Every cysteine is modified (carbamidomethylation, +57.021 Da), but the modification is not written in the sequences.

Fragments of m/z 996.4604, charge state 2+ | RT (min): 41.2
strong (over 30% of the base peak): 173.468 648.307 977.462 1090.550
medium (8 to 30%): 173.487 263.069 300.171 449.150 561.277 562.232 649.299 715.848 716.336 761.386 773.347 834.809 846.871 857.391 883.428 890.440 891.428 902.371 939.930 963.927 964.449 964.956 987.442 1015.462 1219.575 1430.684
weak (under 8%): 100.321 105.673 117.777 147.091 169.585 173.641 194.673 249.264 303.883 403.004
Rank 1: IWM(ox)DPNEISEISNANSR
Confidence in the match: almost certain, 99%
Not ruled out: none close
Mods: oxidation on M3; Mass error: +0.4 ppm; Bond coverage: 11 of 16; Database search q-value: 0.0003; From protein: 60S ribosomal protein L19 (rpl19a, B6JVH3); Location: 22-38; Protein's organism: Schizosaccharomyces japonicus; Neutral mass: 1990.906 Da
Ion assignments: 977.462 [y(9)]; 648.307 [y(6)]; 1090.550 [y(10)]; 761.386 [y(7)]; 1430.684 [y(13)]; 300.171 [b(2)]; 902.371 [b(7)]; 890.440 [y(8)]; 562.232 [b(4)]; 715.848 [y(13)(2+)]; 449.150 [internal WM(ox)D]; 1015.462 [b(8)]; 561.277 [y(5)]; 987.442 [parent-H2O(2+)]; 939.930 [y(16)(2+)]; 846.871 [y(15)(2+)]; 773.347 [y(14)(2+)]; 1219.575 [y(11)]; 263.069 [internal M(ox)D]

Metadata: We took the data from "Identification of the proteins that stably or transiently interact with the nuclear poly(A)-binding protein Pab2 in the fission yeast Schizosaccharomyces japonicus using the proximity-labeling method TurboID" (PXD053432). Organism of origin: Schizosaccharomyces japonicus. Recorded for this sample: material: vegetative cells; genotype: Pab2-TurboID fusion; treatment: bait: Pab2-TurboID proximity labeling; extract: streptavidin enrichment of biotinylated proteins. Cleavage enzyme: trypsin. Fragmentation was carried out by HCD, with Orbitrap Fusion as the instrument.